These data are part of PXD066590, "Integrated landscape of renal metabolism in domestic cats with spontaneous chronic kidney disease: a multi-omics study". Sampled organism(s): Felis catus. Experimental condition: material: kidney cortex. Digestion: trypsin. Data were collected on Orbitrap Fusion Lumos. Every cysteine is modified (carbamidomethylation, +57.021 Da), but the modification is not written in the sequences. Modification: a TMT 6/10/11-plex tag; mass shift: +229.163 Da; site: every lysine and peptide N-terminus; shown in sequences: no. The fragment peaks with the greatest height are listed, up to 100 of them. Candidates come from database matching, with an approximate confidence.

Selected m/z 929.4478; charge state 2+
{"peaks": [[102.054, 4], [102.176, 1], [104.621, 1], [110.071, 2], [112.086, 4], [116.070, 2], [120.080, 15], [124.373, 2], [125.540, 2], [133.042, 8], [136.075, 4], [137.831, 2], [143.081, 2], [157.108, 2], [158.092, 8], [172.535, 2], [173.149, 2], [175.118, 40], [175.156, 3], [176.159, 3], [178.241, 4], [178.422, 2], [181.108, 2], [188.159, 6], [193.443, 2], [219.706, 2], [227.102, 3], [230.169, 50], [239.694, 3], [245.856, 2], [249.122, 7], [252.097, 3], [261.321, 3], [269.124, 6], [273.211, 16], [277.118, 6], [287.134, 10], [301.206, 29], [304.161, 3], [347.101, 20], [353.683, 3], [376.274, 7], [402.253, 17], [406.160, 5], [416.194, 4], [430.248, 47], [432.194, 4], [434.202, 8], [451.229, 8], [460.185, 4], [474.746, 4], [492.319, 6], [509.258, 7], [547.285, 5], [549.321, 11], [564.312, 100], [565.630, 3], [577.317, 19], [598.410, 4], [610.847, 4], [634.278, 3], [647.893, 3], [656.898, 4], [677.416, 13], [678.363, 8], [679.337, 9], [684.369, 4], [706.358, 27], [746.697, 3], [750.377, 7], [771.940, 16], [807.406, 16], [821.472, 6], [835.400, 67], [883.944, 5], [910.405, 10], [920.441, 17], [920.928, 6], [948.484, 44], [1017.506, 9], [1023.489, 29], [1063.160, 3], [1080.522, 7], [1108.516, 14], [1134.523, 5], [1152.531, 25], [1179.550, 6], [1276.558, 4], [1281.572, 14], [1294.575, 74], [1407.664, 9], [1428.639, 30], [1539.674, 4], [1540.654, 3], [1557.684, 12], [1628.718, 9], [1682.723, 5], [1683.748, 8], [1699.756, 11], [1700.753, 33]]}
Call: AEFEELCADLFER [high]
Mods: only the fixed ones
Formula: C79[13C]4H125N18[15N]O27S
Theoretical neutral mass: 1856.8818 Da
Intensity explained: 78%
Cleavages seen: 12 of 12
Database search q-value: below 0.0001
Neutral mass: 1856.881 Da
Identified fragments: 102.05 E immonium, 112.09 R-NH3 immonium, 120.08 F immonium, 133.04 C(cam) immonium, 157.11 y1-H2O+, 158.09 y1-NH3+, 175.12 y1+, 230.17 cleaved tag, 249.12 internal-EF-CO, 273.21 a1+, 277.12 internal-EF, 287.13 y2-NH3+, 301.21 b1+, 304.16 y2+, 347.10 internal-CAD, 402.25 a2+, 406.16 internal-EFE, 430.25 b2+, 434.20 y3-NH3+, 451.23 y3+, 460.19 internal-LCAD, 547.29 y4-NH3+, 549.32 a3+, 564.31 y4+, 577.32 b3+, 678.36 a4+, 679.34 y5+, 706.36 b4+, 750.38 y6+, 807.41 a5+, 835.40 b5+, 910.41 y7+, 920.44 precursor-H2O++, 920.93 precursor-NH3++, 948.48 b6+, 1023.49 y8+, 1080.52 a7+, 1108.52 b7+, 1134.52 y9-H2O+, 1152.53 y9+, 1179.55 b8+, 1276.56 b9-H2O+, 1281.57 y10+, 1294.58 b9+, 1407.66 b10+, 1428.64 y11+, 1539.67 y12-H2O+, 1540.65 y12-NH3+, 1557.68 y12+